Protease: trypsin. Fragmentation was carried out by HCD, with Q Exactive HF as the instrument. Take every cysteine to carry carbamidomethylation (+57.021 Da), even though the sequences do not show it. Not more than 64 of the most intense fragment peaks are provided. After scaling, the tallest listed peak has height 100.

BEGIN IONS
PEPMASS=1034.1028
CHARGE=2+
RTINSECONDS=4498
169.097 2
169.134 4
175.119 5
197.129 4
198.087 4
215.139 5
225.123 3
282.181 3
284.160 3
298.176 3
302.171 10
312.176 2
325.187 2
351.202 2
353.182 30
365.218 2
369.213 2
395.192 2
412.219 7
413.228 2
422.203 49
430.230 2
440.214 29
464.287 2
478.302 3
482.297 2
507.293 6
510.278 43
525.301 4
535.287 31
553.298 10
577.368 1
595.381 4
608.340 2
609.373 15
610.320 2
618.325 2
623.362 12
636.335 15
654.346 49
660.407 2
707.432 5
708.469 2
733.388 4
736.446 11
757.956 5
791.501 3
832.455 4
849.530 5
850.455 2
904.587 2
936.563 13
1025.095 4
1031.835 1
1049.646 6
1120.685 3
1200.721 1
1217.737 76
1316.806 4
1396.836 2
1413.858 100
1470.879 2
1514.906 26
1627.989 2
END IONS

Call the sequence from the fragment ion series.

The neutral mass is 2066.191 Da for the 2+ precursor at m/z 1034.1028.

y ladder (C-terminus first), start = water + proton (19.018):
y1 175.119: +156.101 = R
y2 312.176: +137.057 = H
y3 413.228: +101.052 = T
y4 510.278: +97.050 = P
y5 623.362: +113.084 = L/I
y6 736.446: +113.084 = L/I
y7 849.530: +113.084 = L/I
y8 936.563: +87.033 = S
y9 1049.646: +113.083 = L/I
y10 1120.685: +71.039 = A
y11 1217.737: +97.052 = P
y12 1316.806: +99.069 = V
y13 1413.858: +97.052 = P
y14 1514.906: +101.048 = T
y15 1627.989: +113.083 = L/I
Last y -> MH+ (whole peptide): 439.21 = residues not identified by this step

From a start of one proton (1.007), the b ions read from the N-terminal end:
b? 225.123: +224.116 = residues not identified by this step
b? 353.182: +128.059 = Q
b? 440.214: +87.032 = S
b? 553.298: +113.084 = L/I
b? 654.346: +101.048 = T

So far the sequence reads [224.116]QSLTPVPALSLLLPTHR, with masses in place of the unread parts. L = Leu or Ile.

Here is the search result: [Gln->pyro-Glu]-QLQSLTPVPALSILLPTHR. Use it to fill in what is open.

224.116: [Gln->pyro-Glu]-QL, 224.116 by calculation
The peptide's calculated mass is 2066.189 Da.

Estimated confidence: 0.99
Labelled peaks: y1 = 175.12, y2 = 312.18, y3 = 413.23, y4 = 510.28, y5 = 623.36, y6 = 736.45, y7 = 849.53, y8 = 936.56, y9 = 1049.65, y10 = 1120.69, y11 = 1217.74, y11++ = 609.37, y12 = 1316.81, y13 = 1413.86, y13++ = 707.43, y14 = 1514.91, y14++ = 757.96, y15 = 1627.99, b2 = 225.12, b3 = 353.18, b4 = 440.21, b5 = 553.30, b6 = 654.35, y11-NH3 = 1200.72, y13-NH3 = 1396.84, b4-H2O = 422.20, b5-H2O = 535.29, b6-H2O = 636.34, b7-H2O = 733.39, b8-H2O = 832.46, a2 = 197.13, a3 = 325.19, a4 = 412.22, a5 = 525.30, parent-H2O++ = 1025.10, internal PA = 169.10, internal LT = 215.14, internal PAL = 282.18, internal SLT-H2O = 284.16, internal TPV = 298.18, internal SLT = 302.17, internal PVPA = 365.22, internal PALS = 369.21, internal QSLT = 430.23, internal PVPAL = 478.30, internal PALSI = 482.30, internal PALSIL = 595.38